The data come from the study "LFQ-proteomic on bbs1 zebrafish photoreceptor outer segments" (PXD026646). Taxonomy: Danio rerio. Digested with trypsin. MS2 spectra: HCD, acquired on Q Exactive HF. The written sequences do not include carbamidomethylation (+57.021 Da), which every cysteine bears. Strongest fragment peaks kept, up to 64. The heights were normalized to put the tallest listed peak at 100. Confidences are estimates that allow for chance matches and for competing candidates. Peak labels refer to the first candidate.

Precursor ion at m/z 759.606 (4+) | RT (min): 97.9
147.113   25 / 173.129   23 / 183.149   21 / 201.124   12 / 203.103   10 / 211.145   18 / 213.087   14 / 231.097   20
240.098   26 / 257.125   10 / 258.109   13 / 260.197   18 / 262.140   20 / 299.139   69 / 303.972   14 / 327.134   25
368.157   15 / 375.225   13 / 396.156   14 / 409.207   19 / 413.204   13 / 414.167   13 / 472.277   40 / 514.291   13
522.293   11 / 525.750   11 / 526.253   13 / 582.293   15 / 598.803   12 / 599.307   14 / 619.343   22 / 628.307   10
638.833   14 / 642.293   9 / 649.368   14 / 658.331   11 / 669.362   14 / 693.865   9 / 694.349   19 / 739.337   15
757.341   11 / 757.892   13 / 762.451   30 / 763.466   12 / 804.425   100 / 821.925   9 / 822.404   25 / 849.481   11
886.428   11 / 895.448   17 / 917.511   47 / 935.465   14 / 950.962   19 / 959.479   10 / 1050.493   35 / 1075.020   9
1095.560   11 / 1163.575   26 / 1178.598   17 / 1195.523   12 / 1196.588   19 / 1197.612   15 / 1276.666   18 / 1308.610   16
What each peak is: 147.113 is y1 +K, 262.140 is y2 +D, 409.207 is y3 +F, 522.293 is y4 +L, 669.362 is y5 +F, 935.465 is y7 +EH, 1050.493 is y8 +D, 525.750 is y8²⁺, 1163.575 is y9 +I, 582.293 is y9²⁺, 1276.666 is y10 +L, 638.833 is y10²⁺, 895.448 is y14²⁺, 959.479 is y15²⁺ +Q, 327.134 is b2 +YY, 414.167 is b3 +S, 628.307 is b5 +LT, 757.341 is b6 +E, 693.865 is y11-H2O²⁺, 694.349 is y11-NH3²⁺, 757.892 is y12-H2O²⁺, 821.925 is y13-H2O²⁺, 822.404 is y13-NH3²⁺, 886.428 is y14-H2O²⁺, 950.962 is y15-NH3²⁺, 396.156 is b3-H2O, 739.337 is b6-H2O, 299.139 is a2, 173.129 is SL-CO internal, 201.124 is SL internal, 203.103 is TE-CO internal, 213.087 is TE-H2O internal, 231.097 is TE internal, 240.098 is EQ-H2O internal, 257.125 is QQ internal, 258.109 is EQ internal, 526.253 is y8²⁺ isotope
Interpretation: YYSLTEMTEQEQQQLIDEHFLFDK
Match probability: 99%
Alternatives: none
Monoisotopic mass: 3034.3906 Da
Explained intensity: 54%
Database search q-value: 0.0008
Protein match: Creatine kinase S-type, mitochondrial isoform X2 (ckmt2b, A0AC58JL81)
Position in protein: 202-225
Organism: Danio rerio
Observed mass: 3034.395 Da